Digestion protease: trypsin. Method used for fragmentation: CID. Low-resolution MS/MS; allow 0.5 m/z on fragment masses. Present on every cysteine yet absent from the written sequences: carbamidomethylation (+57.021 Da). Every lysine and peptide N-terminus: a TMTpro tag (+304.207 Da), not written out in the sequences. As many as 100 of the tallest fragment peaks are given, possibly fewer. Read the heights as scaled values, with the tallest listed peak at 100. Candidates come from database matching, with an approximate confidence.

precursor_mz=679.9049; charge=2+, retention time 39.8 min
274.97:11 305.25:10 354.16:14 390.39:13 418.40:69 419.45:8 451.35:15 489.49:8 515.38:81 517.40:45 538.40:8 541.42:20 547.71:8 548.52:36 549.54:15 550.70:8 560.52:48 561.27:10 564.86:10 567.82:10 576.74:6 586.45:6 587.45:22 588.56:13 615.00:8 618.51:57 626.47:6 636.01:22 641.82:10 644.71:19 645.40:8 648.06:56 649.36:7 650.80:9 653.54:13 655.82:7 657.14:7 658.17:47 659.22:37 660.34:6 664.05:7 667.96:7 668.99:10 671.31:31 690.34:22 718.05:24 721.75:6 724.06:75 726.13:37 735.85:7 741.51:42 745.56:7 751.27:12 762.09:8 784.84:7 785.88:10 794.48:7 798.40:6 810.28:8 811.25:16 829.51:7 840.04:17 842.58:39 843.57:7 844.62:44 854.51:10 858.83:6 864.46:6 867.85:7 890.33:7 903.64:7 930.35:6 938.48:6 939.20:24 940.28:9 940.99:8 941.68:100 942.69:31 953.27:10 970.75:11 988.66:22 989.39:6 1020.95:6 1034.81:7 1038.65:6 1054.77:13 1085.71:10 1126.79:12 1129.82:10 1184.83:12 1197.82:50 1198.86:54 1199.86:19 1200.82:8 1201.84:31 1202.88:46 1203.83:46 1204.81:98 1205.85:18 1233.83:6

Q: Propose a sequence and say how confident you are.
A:
- LVTPEGSPVR	secure

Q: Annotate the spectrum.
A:
m/z 941.68: y_9
m/z 515.38: y_5
m/z 418.40: b_1
m/z 618.51: b_3
m/z 517.40: b_2
m/z 844.62: b_5
m/z 741.51: y_7
m/z 842.58: y_8
m/z 942.69: y_9 iso1
m/z 671.31: prec-H2O++
m/z 988.66: b_7
m/z 390.39: a_1
m/z 1184.83: b_9
m/z 1085.71: b_8
m/z 419.45: b_1 iso1
m/z 489.49: a_2
m/z 843.57: y_8 iso1
m/z 626.47: y_6-H2O

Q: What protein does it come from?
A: Mitogen-activated protein kinase kinase kinase kinase 1 (MAP4K1, Q92918), residues 731 to 740.

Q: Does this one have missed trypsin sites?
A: No missed sites.

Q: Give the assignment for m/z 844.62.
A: Assignment for m/z 844.62: b_5, i.e. the first 5 residues (LVTPE), charge 1+.

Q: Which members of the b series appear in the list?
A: b1, b2, b3, b5, b7, b8 and b9.